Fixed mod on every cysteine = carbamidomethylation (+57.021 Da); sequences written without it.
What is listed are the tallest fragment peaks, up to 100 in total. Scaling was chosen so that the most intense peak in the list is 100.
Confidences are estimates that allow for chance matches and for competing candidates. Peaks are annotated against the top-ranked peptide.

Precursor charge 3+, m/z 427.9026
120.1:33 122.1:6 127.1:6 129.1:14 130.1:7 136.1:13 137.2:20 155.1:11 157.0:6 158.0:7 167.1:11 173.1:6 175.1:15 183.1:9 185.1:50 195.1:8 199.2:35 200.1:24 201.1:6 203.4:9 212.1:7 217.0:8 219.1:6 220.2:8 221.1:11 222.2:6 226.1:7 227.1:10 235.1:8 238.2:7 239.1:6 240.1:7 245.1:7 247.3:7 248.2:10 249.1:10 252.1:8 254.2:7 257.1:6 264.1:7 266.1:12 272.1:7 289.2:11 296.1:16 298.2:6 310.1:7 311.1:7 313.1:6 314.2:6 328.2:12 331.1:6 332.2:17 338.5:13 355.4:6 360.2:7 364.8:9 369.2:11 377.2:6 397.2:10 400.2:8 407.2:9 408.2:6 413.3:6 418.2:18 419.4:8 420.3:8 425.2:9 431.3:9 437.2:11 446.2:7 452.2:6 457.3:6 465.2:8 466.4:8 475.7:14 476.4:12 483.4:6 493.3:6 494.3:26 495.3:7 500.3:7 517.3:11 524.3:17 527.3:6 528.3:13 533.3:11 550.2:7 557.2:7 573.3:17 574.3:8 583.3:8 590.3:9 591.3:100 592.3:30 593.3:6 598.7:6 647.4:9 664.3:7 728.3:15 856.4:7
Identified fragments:
185.1,y_1 +R[+10.0083]
397.2,y_3 +PD
494.3,y_4 +P
591.3,y_5 +P
296.1,y_5++
728.3,y_6 +H
364.8,y_6++
856.4,y_7 +Q
528.3,y_9++ +AQ
227.1,b_2 +LL
298.2,b_3 +A
167.1,y_1-H2O
199.2,a_2
495.3,y_4 M+1
592.3,y_5 M+1
Peptide matches:
1. LLAQQHPPPDR[+10.0083] - 0.99
Modified residues: a heavy SILAC label on R11
Error: -0.4 ppm
Share of listed intensity explained: 31%
Protein's organism: Homo sapiens
Residues the ladder does not order: P9-D10

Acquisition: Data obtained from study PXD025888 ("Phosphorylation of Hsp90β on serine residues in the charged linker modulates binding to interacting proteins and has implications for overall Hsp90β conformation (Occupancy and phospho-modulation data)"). Sample species: Homo sapiens. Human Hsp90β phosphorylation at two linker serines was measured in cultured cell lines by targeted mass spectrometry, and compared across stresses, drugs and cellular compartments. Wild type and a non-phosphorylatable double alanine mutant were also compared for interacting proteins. What were the spectra measured on? Orbitrap Fusion. Fragment masses are of low resolution, good to about 0.5 m/z.